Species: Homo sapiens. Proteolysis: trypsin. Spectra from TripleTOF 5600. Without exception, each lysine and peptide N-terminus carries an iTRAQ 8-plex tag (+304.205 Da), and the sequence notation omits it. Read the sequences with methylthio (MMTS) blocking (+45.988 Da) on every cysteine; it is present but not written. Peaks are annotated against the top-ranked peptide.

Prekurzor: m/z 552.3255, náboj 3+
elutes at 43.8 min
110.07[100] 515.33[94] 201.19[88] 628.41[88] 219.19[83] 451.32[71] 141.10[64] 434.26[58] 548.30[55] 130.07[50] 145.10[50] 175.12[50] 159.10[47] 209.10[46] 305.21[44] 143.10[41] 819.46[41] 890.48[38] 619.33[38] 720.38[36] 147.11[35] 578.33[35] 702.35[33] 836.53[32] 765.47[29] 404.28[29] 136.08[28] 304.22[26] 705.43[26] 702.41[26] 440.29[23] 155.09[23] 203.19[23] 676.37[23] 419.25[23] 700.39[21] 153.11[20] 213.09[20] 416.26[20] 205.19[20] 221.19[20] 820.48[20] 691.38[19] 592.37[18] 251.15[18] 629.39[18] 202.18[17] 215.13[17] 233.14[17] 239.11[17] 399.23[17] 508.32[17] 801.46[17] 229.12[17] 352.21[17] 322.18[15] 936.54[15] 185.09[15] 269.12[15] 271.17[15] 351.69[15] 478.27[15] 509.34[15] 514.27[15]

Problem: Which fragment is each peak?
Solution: {"y(1) +R": 175.12, "y(4) +GAL": 416.26, "y(5) +V": 515.33, "y(6) +L": 628.41, "y(7) +H": 765.47, "y(8) +A": 836.53, "b(1) +E": 434.26, "b(2) +N": 548.30, "b(3) +A": 619.33, "b(4) +T": 720.38, "b(5) +V": 819.46, "b(6) +A": 890.48, "b(7)^2 +H": 514.27, "imm. H": 110.07, "cleaved tag": 305.21}

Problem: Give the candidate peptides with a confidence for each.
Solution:
  ENATVAHLVGALR 99%

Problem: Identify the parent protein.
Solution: FAS-associated death domain protein (FADD, Q13158), residues 154 to 166.

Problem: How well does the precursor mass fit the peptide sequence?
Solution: The expected m/z is 552.3229, making the error +4.7 ppm.

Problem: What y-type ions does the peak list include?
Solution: y1, y4, y5, y6, y7 and y8.

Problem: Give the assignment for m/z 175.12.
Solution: Ion y(1) is the peak at m/z 175.12: the last residue (R), charge 1+.